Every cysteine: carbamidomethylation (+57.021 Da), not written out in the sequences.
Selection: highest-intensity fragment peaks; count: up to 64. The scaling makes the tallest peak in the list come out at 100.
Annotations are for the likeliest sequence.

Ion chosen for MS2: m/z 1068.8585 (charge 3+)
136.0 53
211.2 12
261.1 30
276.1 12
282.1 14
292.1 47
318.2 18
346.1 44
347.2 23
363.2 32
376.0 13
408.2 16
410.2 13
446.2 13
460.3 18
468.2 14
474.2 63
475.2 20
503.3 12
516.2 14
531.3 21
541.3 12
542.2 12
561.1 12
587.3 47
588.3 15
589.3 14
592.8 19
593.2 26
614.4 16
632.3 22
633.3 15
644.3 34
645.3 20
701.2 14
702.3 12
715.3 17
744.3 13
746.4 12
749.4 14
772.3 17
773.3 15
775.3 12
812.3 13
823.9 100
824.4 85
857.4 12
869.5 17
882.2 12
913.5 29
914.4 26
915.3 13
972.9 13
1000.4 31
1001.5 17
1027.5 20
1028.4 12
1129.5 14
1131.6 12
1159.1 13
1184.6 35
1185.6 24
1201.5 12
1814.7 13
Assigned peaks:
276.1 y2+ +EK
347.2 y3+ +A
460.3 y4+ +L
531.3 y5+ +A
632.3 y6+ +T
913.5 y9+ +PAL
1129.5 y11+ +ES
972.9 y18++
346.1 b3+ +(pyro)-QAY
474.2 b4+ +Q
587.3 b5+ +L
644.3 b6+ +G
715.3 b7+ +A
772.3 b8+ +G
1000.4 b10+ +LD
614.4 y6-H2O+
318.2 a3+
446.2 a4+
744.3 a8+
136.0 Imm-Y
475.2 b4+ isotope
588.3 b5+ isotope
1001.5 b10+ isotope
Putative IDs:
1. (pyro)-QAYQLGAGLDPYLEENTTQESPALTALAEK (very high)
Modifications: cyclisation to pyroglutamate on the N-terminus
Molecular formula: C141H218N34O51
Theoretical neutral mass: 3203.5510 Da
Precursor mass error: +0.8 ppm
Share of listed intensity explained: 40%
Cleavages seen: 15 of 29
Protein: Caffeoyl-CoA O-methyltransferase (Tery_2976, Q110E0)
Species: Trichodesmium erythraeum
Precursor neutral mass: 3203.554 Da

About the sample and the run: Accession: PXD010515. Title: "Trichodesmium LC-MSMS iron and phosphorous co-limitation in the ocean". Species sampled: Trichodesmium erythraeum IMS101. Conditions of this sample: strain: IMS101. The sample was digested using trypsin. Recorded on Orbitrap Fusion. Fragments were measured at unit resolution, so match them within 0.5 m/z.